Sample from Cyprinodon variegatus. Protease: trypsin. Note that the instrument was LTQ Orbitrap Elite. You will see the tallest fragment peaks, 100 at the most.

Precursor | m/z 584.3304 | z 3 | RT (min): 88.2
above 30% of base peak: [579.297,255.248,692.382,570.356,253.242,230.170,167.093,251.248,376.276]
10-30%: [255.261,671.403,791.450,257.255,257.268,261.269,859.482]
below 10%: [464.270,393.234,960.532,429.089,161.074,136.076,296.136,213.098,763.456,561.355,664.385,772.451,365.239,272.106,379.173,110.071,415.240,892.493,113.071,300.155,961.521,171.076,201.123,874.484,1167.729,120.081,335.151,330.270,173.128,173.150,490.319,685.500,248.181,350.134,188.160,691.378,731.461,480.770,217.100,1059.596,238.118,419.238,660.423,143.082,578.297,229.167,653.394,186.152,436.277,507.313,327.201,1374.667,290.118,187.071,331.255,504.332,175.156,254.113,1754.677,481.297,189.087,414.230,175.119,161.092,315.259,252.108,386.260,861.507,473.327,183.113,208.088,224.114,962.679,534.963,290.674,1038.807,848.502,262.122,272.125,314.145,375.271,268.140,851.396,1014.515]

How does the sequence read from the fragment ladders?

For the precursor at m/z 584.3304 in charge state 3+, the neutral mass is 1749.969 Da.

Reading the y ions from the C-terminus, with water plus a proton (19.018) as the start:
y1 376.276: +357.258 = K(+229.16)
y2 570.356: +194.080 = H(+57.02)
y3 671.403: +101.047 = T
y4 772.451: +101.048 = T
y5 859.482: +87.031 = S
y6 960.532: +101.050 = T
y7 1059.596: +99.064 = V
From the last y ion up to MH+: 691.38 = a gap of unknown composition

Here is the b series, read from the N-terminus and starting from a proton (1.007):
b1 393.234: +392.227 = Y with the terminal +229.16
b2 464.270: +71.036 = A
b3 579.297: +115.027 = D
b4 692.382: +113.085 = L/I
b5 791.450: +99.068 = V
b6 892.493: +101.043 = T

The matching sequence is [TMT6plex]-YADLVTSTTH[Carbamidomethyl]K[TMT6plex], which has a calculated mass of 1749.967 Da. Note that the steps do not separate L from I.

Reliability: 0.90
Peak labels:
mz,ion
110.071,immonium H
136.076,immonium Y
161.092,int TS-CO
171.076,int TS-H2O
173.128,int VT-CO
183.113,int VT-H2O
187.071,int AD
189.087,int TS
201.123,int VT
230.170,tag ion
268.140,int TH[Carbamidomethyl]-CO
296.136,int TH[Carbamidomethyl]
300.155,int ADL
327.201,y(3)-H2O^2
365.239,a(1)
376.276,y(1)
393.234,b(1)
436.277,a(2)
464.270,b(2)
480.770,y(6)^2
570.356,y(2)
579.297,b(3)
653.394,y(3)-H2O
664.385,a(4)
671.403,y(3)
692.382,b(4)
763.456,a(5)
772.451,y(4)
791.450,b(5)
859.482,y(5)
874.484,b(6)-H2O
892.493,b(6)
960.532,y(6)
961.521,b(7)-H2O
1059.596,y(7)